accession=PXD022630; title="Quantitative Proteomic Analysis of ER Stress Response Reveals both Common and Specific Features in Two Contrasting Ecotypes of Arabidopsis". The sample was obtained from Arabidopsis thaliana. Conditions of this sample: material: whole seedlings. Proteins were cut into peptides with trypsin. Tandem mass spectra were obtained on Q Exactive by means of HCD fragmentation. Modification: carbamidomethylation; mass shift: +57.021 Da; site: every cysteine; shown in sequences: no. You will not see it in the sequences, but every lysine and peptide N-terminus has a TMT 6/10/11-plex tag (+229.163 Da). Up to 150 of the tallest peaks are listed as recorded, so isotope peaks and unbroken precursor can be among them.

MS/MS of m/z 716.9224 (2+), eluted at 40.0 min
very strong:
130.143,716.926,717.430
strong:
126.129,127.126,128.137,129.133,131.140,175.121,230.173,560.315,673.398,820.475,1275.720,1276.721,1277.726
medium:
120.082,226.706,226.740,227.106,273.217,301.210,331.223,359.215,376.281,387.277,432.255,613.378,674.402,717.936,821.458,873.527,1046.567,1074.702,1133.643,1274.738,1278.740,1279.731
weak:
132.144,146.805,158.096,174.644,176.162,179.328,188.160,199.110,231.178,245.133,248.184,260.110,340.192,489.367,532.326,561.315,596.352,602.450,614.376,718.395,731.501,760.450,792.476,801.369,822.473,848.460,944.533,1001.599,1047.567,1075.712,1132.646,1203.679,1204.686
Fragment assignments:
- 175.12: y1
- 387.28: y3
- 613.38: y5
- 760.45: y6
- 873.53: y7
- 1001.60: y8
- 1132.65: y9
- 301.21: b1
- 432.26: b2
- 560.32: b3
- 673.40: b4
- 820.48: b5
- 1046.57: b7
- 158.10: y1-NH3
- 596.35: y5-NH3
- 273.22: a1
- 532.33: a3
- 792.48: a5
- 716.93: precursor²⁺
- 199.11: int PE-CO
- 227.11: int PE
- 245.13: int FP
- 260.11: int MQ
- 340.19: int PEL
- 120.08: imm. F
- 230.17: whole tag
- 126.13: tag reporter
- 127.13: tag reporter
- 128.14: tag reporter
- 129.13: tag reporter
- 130.14: tag reporter
- 131.14: tag reporter
- 132.14: tag reporter isotope
- 231.18: whole tag isotope
- 561.32: b3 isotope
- 614.38: y5 isotope
- 674.40: b4 isotope
- 717.43: precursor²⁺ isotope
- 717.94: precursor²⁺ 2nd isotope
- 1047.57: b7 isotope
- 1133.64: y9 isotope
Candidate: AMQLFPELVR
Match probability: 99%
Mods: only the fixed ones | Error: +13.4 ppm | Explained intensity: 74% | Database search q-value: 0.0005 | Neutral mass: 1431.830 Da